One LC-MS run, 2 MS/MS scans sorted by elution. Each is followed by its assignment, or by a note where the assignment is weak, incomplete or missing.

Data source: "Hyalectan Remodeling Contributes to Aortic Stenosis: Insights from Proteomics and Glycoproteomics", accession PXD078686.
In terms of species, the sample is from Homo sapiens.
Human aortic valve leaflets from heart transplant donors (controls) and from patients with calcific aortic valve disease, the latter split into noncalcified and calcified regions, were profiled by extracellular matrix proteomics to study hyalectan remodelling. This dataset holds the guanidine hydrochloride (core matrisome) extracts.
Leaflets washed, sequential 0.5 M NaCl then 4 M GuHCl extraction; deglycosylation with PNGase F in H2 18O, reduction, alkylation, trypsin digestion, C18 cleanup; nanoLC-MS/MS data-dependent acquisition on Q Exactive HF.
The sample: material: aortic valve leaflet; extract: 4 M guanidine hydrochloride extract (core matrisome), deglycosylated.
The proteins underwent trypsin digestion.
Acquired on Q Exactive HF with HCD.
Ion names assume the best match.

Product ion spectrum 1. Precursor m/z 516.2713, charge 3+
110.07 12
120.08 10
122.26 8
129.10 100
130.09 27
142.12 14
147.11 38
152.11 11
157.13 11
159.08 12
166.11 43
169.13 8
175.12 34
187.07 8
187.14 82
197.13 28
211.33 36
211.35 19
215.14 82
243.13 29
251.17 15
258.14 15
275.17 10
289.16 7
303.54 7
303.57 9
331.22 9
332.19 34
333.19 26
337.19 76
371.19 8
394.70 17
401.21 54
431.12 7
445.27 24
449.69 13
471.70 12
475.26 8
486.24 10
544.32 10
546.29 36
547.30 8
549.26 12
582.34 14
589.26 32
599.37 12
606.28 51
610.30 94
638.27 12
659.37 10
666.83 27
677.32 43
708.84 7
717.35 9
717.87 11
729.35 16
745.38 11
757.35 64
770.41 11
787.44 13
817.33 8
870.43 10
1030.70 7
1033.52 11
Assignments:
m/z 110.07: immonium H
m/z 129.10: y1-H2O
m/z 130.09: y1-NH3
m/z 147.11: y1
m/z 187.14: a2
m/z 197.13: b2-H2O
m/z 215.14: b2
m/z 258.14: y3-NH3
m/z 275.17: y3
m/z 332.19: y4
m/z 445.27: y5
m/z 582.34: y6
m/z 610.30: y12++
m/z 666.83: y13++
m/z 708.84: y14-NH3++
m/z 717.35: y14++
m/z 1033.52: y10
ID: LTIGEGQ(deam)QHHLGGAK (prob. 50%); alternatively LTIGEGQQ(deam)HHLGGAK (prob. 45%)
These differ only in where the modification sits.

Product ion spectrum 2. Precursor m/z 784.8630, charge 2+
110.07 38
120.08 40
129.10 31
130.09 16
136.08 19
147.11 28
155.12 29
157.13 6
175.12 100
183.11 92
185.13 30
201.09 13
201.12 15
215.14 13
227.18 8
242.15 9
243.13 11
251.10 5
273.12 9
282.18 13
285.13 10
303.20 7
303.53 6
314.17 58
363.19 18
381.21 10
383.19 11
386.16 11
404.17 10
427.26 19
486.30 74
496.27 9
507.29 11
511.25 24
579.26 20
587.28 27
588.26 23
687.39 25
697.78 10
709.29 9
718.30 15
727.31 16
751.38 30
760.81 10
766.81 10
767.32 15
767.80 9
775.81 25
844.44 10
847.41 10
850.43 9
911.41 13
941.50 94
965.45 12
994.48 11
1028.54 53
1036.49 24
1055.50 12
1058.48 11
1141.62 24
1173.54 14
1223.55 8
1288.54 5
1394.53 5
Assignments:
m/z 120.08: immonium F
m/z 129.10: y1-H2O
m/z 130.09: y1-NH3
m/z 147.11: y1
m/z 155.12: a2
m/z 183.11: b2
m/z 282.18: b3
m/z 303.20: y3
m/z 507.29: y5
m/z 511.25: b5
m/z 687.39: y7-CH4SO
m/z 751.38: y7
m/z 847.41: y8-CH4SO
m/z 911.41: y8
m/z 994.48: y9-CH4SO
m/z 1058.48: y9
m/z 1223.55: y11-CH4SO
ID: (+26)-VGVNDFC(cam)PM(ox)GFGVK (prob. 65%); alternatively (+26)-VGVNDFC(cam)P(ox)MGFGVK (prob. 20%)
These differ only in where the modification sits.